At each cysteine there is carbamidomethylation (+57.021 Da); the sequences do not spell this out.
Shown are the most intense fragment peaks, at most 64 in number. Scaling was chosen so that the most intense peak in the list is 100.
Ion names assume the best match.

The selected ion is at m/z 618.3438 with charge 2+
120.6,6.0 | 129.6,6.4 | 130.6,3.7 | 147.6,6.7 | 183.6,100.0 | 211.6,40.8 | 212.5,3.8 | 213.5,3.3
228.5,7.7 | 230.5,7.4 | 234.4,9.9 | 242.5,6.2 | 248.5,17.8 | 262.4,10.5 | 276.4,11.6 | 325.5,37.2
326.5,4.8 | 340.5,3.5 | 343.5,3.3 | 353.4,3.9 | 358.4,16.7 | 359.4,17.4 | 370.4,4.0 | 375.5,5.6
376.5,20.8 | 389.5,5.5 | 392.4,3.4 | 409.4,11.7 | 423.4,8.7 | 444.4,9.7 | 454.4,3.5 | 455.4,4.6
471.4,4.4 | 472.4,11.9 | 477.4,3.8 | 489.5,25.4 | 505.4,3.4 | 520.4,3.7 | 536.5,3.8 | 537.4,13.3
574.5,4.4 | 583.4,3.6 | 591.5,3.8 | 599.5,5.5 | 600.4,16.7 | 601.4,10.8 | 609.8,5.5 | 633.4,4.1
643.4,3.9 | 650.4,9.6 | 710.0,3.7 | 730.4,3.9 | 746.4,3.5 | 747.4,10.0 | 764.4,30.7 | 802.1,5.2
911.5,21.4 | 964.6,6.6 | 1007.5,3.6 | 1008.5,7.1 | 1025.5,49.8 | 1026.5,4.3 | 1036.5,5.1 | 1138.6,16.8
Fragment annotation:
m/z 183.6: a_2
m/z 211.6: b_2
m/z 248.5: y_2
m/z 325.5: b_3
m/z 358.4: y_3-H2O
m/z 359.4: y_3-NH3
m/z 376.5: y_3
m/z 444.4: a_4
m/z 454.4: b_4-H2O
m/z 455.4: b_4-NH3
m/z 471.4: y_4-H2O
m/z 472.4: b_4
m/z 489.5: y_4
m/z 591.5: a_5
m/z 599.5: y_5-H2O
m/z 600.4: y_5-NH3
m/z 730.4: b_6-NH3
m/z 746.4: y_6-H2O
m/z 747.4: b_6
m/z 764.4: y_6
m/z 911.5: y_7
m/z 1025.5: y_8
m/z 1026.5: y_8 isotope
m/z 1138.6: y_9
Likeliest peptide: PLNFFQIQTK
Confidence in the match: very strong, 99%
PTMs: none | Formula: C59H90N14O15 | Calculated monoisotopic mass: 1234.6710 Da | Precursor error: +1.6 ppm | Backbone bonds with an ion: 7 of 9 | Measured neutral mass: 1234.673 Da | Cleavage: one end was not made by the enzyme | Order taken from the database: F5-Q6, T9-K10

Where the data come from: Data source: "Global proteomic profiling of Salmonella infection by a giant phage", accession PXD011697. Sampled organism(s): Salmonella phage SPN3US. Conditions of this sample: material: cells; medium: M9CA medium with glucose. Enzyme: trypsin. Source instrument: Orbitrap Fusion Lumos. Low-resolution MS/MS; allow 0.5 m/z on fragment masses.